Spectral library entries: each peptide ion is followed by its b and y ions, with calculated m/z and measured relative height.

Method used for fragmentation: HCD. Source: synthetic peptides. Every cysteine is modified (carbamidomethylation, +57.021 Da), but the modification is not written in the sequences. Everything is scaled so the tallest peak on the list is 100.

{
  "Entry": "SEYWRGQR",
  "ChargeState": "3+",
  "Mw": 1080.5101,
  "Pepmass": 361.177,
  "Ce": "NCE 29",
  "peakList": [[175.119, 12, "y1+"], [217.082, 8, "b2+"], [258.654, 6, "y4++"], [303.178, 1, "y2+"], [351.693, 23, "y5++"], [360.199, 11, "y3+"], [433.225, 100, "y6++"], [497.746, 23, "y7++"]]
}

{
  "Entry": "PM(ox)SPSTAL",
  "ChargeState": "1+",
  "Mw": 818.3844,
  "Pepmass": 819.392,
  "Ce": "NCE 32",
  "peakList": [[203.139, 8, "y2+"], [245.095, 81, "b2+"], [304.187, 9, "y3+"], [332.127, 85, "b3+"], [488.271, 100, "y5+"], [516.212, 8, "b5+"], [575.304, 46, "y6+"], [617.260, 10, "b6+"], [688.297, 18, "b7+"]]
}

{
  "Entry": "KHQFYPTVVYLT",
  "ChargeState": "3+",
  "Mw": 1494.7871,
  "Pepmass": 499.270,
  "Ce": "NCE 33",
  "peakList": [[120.066, 100, "y1+"], [233.150, 12, "y2+"], [266.161, 4, "b2+"], [352.679, 4, "b5++"], [394.220, 4, "b3+"], [401.206, 3, "b6++"], [451.730, 13, "b7++"], [501.264, 41, "b8++"], [541.288, 5, "b4+"], [550.798, 21, "b9++"], [632.330, 3, "b10++"], [704.352, 9, "b5+"], [902.452, 5, "b7+"], [1001.520, 17, "b8+"], [1100.589, 15, "b9+"], [1102.582, 2, "y9+"], [1263.652, 2, "b10+"]]
}

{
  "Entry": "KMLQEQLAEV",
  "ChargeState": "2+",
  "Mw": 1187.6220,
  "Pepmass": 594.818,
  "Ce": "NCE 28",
  "peakList": [[118.086, 34, "y1+"], [247.129, 21, "y2+"], [260.143, 4, "b2+"], [318.166, 6, "y3+"], [373.227, 7, "b3+"], [379.697, 15, "b6++"], [431.250, 4, "y4+"], [436.239, 17, "b7++"], [471.758, 4, "b8++"], [501.285, 11, "b4+"], [630.328, 13, "b5+"], [758.387, 66, "b6+"], [871.471, 78, "b7+"], [942.508, 100, "b8+"], [1071.550, 55, "b9+"]]
}

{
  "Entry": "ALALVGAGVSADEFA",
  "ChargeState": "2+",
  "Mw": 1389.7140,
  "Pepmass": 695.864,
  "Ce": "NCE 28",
  "peakList": [[185.128, 29, "b2+"], [237.123, 100, "y2+"], [256.166, 75, "b3+"], [369.250, 64, "b4+"], [468.318, 44, "b5+"], [481.193, 4, "y4+"], [525.340, 13, "b6+"], [596.377, 26, "b7+"], [639.262, 17, "y6+"], [653.398, 27, "b8+"], [738.330, 3, "y7+"], [752.466, 40, "b9+"], [795.352, 12, "y8+"], [839.499, 12, "b10+"], [866.389, 3, "y9+"], [910.536, 4, "b11+"], [923.411, 25, "y10+"], [1022.479, 14, "y11+"], [1025.563, 19, "b12+"], [1154.605, 51, "b13+"]]
}

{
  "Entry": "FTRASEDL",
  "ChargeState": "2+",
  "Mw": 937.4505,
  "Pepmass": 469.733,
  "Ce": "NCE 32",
  "peakList": [[132.102, 47, "y1+"], [247.129, 23, "y2+"], [249.123, 5, "b2+"], [404.185, 4, "b7++"], [405.224, 6, "b3+"], [563.294, 13, "b5+"], [690.342, 12, "y6+"], [692.336, 38, "b6+"], [791.389, 12, "y7+"], [807.363, 100, "b7+"]]
}

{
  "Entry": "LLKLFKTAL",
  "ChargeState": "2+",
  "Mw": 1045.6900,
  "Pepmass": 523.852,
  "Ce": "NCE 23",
  "peakList": [[132.102, 6, "y1+"], [203.139, 8, "y2+"], [227.175, 23, "b2+"], [304.187, 6, "y3+"], [355.270, 9, "b3+"], [410.768, 100, "y7++"], [422.786, 3, "b7++"], [432.282, 9, "y4+"], [458.305, 25, "b8++"], [467.310, 30, "y8++"], [468.354, 20, "b4+"], [579.350, 30, "y5+"], [615.423, 10, "b5+"], [692.434, 42, "y6+"], [743.518, 7, "b6+"], [820.529, 42, "y7+"], [844.565, 5, "b7+"], [915.603, 4, "b8+"], [933.613, 4, "y8+"]]
}

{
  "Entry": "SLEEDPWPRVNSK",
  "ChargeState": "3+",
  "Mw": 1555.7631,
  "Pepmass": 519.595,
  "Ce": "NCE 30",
  "peakList": [[147.113, 4, "y1+"], [201.123, 25, "b2+"], [234.145, 4, "y2+"], [330.166, 2, "b3+"], [348.188, 2, "y3+"], [350.709, 2, "y6++"], [443.748, 3, "y7++"], [492.275, 100, "y8++"], [549.788, 15, "y9++"], [605.299, 6, "b10++"], [614.309, 18, "y10++"], [678.831, 60, "y11++"], [700.410, 40, "y6+"], [735.373, 2, "y12++"], [886.489, 6, "y7+"], [983.542, 17, "y8+"], [1098.569, 3, "y9+"]]
}

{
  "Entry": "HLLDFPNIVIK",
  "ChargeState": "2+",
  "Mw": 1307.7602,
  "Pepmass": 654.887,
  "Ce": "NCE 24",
  "peakList": [[147.113, 16, "y1+"], [251.150, 79, "b2+"], [260.197, 20, "y2+"], [359.265, 9, "y3+"], [364.234, 12, "b3+"], [475.758, 16, "b8++"], [479.261, 18, "b4+"], [525.293, 19, "b9++"], [626.330, 18, "b5+"], [683.445, 12, "y6+"], [830.513, 20, "y7+"], [837.425, 11, "b7+"], [945.540, 27, "y8+"], [950.509, 19, "b8+"], [1049.578, 32, "b9+"], [1058.625, 100, "y9+"], [1162.662, 14, "b10+"], [1171.708, 21, "y10+"]]
}

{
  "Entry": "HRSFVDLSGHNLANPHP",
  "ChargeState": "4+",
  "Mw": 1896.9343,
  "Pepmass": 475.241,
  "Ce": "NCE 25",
  "peakList": [[116.071, 62, "y1+"], [253.130, 8, "y2+"], [314.172, 31, "b5++"], [350.182, 15, "y3+"], [371.685, 46, "b6++"], [379.525, 46, "b10+++"], [417.539, 100, "b11+++"], [428.227, 15, "b7++"], [455.234, 31, "b12+++"], [471.743, 15, "b8++"], [478.913, 15, "b13+++"], [500.254, 15, "b9++"], [516.927, 38, "b14+++"], [522.255, 23, "y10++"], [528.268, 8, "b4+"], [535.262, 38, "y5+"], [568.783, 31, "b10++"], [578.797, 23, "y11++"], [594.964, 15, "b16+++"], [625.805, 15, "b11++"], [636.310, 38, "y12++"], [648.346, 15, "y6+"], [682.347, 15, "b12++"], [717.865, 15, "b13++"], [742.363, 8, "b6+"], [762.389, 23, "y7+"], [774.887, 77, "b14++"]]
}

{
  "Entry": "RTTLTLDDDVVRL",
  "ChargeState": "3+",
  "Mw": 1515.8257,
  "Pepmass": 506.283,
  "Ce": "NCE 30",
  "peakList": [[132.102, 3, "y1+"], [243.674, 2, "y4++"], [258.156, 2, "b2+"], [287.171, 7, "b5++"], [288.203, 20, "y2+"], [359.204, 17, "b3+"], [387.271, 77, "y3+"], [472.288, 55, "b4+"], [486.340, 48, "y4+"], [573.336, 100, "b5+"], [601.367, 47, "y5+"], [686.420, 28, "b6+"], [693.373, 3, "b12++"], [716.394, 48, "y6+"], [801.446, 13, "b7+"], [831.421, 72, "y7+"], [916.473, 4, "b8+"], [944.505, 10, "y8+"], [1031.500, 16, "b9+"], [1045.552, 2, "y9+"], [1130.569, 2, "b10+"]]
}